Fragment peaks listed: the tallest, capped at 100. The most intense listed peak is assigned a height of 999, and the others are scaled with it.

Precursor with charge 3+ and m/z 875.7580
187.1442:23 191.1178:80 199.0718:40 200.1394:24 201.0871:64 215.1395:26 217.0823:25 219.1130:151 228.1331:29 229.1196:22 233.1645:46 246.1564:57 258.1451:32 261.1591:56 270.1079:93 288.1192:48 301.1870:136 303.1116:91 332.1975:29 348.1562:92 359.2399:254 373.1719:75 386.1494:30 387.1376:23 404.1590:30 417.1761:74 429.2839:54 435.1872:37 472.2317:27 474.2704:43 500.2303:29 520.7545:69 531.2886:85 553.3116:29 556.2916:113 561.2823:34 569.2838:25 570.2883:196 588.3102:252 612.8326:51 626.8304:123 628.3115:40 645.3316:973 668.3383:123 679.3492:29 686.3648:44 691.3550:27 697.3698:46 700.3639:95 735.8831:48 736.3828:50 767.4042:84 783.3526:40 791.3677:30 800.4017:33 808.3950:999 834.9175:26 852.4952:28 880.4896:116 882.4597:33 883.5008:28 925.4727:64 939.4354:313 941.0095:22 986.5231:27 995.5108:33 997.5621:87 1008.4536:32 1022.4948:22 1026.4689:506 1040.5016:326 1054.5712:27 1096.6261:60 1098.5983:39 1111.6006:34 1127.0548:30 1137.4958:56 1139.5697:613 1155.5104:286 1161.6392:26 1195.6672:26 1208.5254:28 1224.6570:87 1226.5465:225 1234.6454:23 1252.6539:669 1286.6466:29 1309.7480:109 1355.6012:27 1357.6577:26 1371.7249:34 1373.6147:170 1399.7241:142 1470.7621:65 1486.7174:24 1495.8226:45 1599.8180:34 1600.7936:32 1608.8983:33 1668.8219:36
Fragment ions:
y2 +AR: 246.1564
y3 +L: 359.2399
y4 +D: 474.2704
y5 +G: 531.2886
y6 +G: 588.3102
y7 +G: 645.3316
y8 +Y: 808.3950
y9 +M: 939.4354
y10 +S: 1026.4689
y11 +E: 1155.5104
y12 +A: 1226.5465
y13 +F: 1373.6147
y21++: 1127.0548
b3 +SGL: 258.1451
b4 +D: 373.1719
b7 +PAR: 697.3698
b9 +ID: 925.4727
b10 +D: 1040.5016
b10++: 520.7545
b11 +V: 1139.5697
b11++: 570.2883
b12 +I: 1252.6539
b12++: 626.8304
b13 +F: 1399.7241
b13++: 700.3639
b14 +A: 1470.7621
b14++: 735.8831
b15++ +E: 800.4017
y7-NH3: 628.3115
y8-NH3: 791.3677
y10-H2O: 1008.4536
y11-H2O: 1137.4958
y13-H2O: 1355.6012
b7-H2O: 679.3492
b10-H2O: 1022.4948
b11-H2O++: 561.2823
b12-H2O: 1234.6454
b13-H2O++: 691.3550
b16-H2O: 1668.8219
b16-H2O++: 834.9175
a12: 1224.6570
a13: 1371.7249
int. FA-CO: 191.1178
int. ES-H2O: 199.0718
int. AE: 201.0871
int. ES: 217.0823
int. FA: 219.1130
int. LD: 229.1196
int. IF-CO: 233.1645
int. IF: 261.1591
int. AES-H2O: 270.1079
int. AES: 288.1192
int. IFA: 332.1975
int. FAE: 348.1562
int. FAES: 435.1872
int. PARID: 553.3116
int. PARIDD: 668.3383
b14++ M+1: 736.3828
Rank 1: SGLDPARIDDVIFAESMYGGGDLAR 99%
PTMs: none
Molecular formula: C113H177N31O39S
Theoretical neutral mass: 2624.2541 Da
Explained intensity: 81%
Cleavages seen: 18 of 24
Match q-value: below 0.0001
Protein's organism: Frankia alni
Measured neutral mass: 2624.252 Da

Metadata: This sample is of Frankia alni ACN14a origin. Sample details: strain: ACN14a. The protease used was trypsin. The peptides were measured on Q Exactive.